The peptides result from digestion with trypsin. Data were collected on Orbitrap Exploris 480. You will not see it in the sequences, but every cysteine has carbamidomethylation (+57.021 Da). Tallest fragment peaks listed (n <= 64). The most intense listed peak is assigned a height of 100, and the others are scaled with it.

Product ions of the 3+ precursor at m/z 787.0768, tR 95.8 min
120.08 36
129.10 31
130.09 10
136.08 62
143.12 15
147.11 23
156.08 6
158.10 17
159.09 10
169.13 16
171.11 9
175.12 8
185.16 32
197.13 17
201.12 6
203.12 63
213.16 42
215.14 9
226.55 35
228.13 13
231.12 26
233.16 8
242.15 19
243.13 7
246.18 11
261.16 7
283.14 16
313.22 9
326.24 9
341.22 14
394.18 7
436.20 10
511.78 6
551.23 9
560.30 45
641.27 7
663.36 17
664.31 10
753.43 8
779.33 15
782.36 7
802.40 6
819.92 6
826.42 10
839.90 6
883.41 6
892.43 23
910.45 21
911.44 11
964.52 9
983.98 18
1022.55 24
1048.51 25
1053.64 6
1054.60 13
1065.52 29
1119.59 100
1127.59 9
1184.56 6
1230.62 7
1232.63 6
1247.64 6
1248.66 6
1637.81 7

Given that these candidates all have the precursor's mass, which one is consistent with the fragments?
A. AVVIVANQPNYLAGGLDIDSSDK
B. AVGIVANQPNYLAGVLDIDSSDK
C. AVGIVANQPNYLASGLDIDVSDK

B - AVGIVANQPNYLAGVLDIDSSDK.

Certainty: 99%
Peak annotations: {"129.10": "y(1)-H2O", "130.09": "y(1)-NH3", "136.08": "immonium Y", "143.12": "a(2)", "147.11": "y(1)", "171.11": "b(2)", "228.13": "b(3)", "242.15": "internal LAG", "313.22": "a(4)", "341.22": "b(4)", "436.20": "y(4)", "551.23": "y(5)", "664.31": "y(6)", "753.43": "b(8)", "779.33": "y(7)", "892.43": "y(8)", "964.52": "b(10)", "1048.51": "y(10)", "1127.59": "b(11)", "1232.63": "y(12)"}
Apparently also in the isolation window: VIIQPPVYPPFFR (2+), giving y(1) 175.12, b(2) 213.16, b(3) 326.24, y(5) 663.36, y(6) 826.42, y(8) 1022.55